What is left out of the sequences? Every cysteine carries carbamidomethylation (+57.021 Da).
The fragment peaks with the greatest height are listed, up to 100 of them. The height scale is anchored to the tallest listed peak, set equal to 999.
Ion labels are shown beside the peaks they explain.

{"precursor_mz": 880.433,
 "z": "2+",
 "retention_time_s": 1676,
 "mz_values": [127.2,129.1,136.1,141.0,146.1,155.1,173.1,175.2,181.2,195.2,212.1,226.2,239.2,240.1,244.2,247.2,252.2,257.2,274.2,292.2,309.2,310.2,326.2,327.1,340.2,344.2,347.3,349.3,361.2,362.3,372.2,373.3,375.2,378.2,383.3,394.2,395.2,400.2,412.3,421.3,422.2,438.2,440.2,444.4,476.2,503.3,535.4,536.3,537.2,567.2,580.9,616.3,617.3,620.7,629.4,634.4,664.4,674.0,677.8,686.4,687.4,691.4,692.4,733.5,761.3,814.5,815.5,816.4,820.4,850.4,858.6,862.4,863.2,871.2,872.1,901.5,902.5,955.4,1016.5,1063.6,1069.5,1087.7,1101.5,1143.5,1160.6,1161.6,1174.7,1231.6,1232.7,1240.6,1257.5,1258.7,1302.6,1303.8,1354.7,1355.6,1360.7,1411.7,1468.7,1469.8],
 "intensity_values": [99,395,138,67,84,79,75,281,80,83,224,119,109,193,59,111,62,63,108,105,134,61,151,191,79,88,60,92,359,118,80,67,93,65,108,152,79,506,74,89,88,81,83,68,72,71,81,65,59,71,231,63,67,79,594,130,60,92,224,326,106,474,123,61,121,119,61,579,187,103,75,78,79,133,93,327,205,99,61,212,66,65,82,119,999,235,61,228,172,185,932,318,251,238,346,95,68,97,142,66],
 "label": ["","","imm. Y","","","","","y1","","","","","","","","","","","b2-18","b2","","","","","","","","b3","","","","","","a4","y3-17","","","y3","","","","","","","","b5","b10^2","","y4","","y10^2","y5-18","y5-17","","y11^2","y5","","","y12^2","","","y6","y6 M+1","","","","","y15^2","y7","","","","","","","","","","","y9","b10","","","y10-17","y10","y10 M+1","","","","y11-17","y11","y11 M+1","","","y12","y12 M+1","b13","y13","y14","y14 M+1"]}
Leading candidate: KYGGPPPGWEGPHPQR [very high, 99%]
Modified residues: none
Chemical formula: C81H114N24O21
Calculated monoisotopic mass: 1758.8590 Da
Cleavages seen: 13 of 15
Measured neutral mass: 1758.851 Da

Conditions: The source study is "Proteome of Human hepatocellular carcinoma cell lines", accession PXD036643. The sample originates from Homo sapiens. The proteins had been digested by trypsin. Instrument: Q Exactive HF; fragmentation: HCD. Fragments were measured at unit resolution, so match them within 0.5 m/z.